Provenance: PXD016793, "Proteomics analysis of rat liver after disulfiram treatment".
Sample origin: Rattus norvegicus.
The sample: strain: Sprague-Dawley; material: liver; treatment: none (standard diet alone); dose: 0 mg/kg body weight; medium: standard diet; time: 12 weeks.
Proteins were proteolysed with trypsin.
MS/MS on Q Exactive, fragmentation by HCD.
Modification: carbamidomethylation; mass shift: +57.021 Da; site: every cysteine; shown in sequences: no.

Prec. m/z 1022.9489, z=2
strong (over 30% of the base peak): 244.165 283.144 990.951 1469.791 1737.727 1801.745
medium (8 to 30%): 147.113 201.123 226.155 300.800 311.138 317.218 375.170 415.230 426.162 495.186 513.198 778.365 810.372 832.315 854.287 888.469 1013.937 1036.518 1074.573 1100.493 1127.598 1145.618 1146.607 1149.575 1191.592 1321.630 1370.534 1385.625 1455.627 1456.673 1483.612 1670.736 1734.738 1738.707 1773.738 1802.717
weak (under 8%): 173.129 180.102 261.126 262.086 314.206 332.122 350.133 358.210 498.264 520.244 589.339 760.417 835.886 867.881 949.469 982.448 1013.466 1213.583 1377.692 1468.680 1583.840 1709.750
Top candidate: unknown